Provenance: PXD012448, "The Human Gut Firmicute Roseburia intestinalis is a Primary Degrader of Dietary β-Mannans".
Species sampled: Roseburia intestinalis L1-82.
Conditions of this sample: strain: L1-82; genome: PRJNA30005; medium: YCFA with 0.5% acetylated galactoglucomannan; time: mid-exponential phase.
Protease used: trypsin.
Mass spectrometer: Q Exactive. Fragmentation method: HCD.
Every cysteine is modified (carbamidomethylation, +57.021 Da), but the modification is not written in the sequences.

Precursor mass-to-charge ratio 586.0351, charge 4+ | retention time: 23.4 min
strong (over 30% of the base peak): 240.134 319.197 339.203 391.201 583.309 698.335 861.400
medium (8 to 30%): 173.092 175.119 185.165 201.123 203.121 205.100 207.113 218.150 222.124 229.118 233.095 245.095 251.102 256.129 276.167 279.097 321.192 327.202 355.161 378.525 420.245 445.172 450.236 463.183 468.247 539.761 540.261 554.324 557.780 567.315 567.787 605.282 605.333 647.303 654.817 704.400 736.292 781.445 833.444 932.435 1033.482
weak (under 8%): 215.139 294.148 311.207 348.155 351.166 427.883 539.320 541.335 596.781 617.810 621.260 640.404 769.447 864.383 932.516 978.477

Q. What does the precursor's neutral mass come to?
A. Taking the proton mass 1.00728 off the m/z and then multiplying by 4 gives 2340.111 Da.

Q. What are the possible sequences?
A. [Gln->pyro-Glu]-QKDEHDKITMVTAYDYTTAK (confidence 0.99)

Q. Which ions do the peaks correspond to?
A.
| m/z | ion |
|---|---|
| 173.092 | internal TA |
| 201.123 | y2-NH3 |
| 205.100 | internal TM-CO |
| 215.139 | internal IT |
| 218.150 | y2 |
| 222.124 | b2-H2O |
| 233.095 | internal TM |
| 240.134 | b2 |
| 251.102 | internal YD-CO |
| 279.097 | internal YD |
| 319.197 | y3 |
| 355.161 | b3 |
| 420.245 | y4 |
| 539.761 | b9^2 |
| 540.261 | b9^2 13C |
| 557.780 | y10-H2O^2 |
| 583.309 | y5 |
| 605.282 | b10^2 |
| 621.260 | b5 |
| 654.817 | b11^2 |
| 698.335 | y6 |
| 736.292 | b6 |
| 861.400 | y7 |
| 864.383 | b7 |
| 932.435 | y8 |
| 1033.482 | y9 |

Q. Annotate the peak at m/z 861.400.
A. Identity of m/z 861.400: y7 - the last 7 residues (YDYTTAK), charge 1+.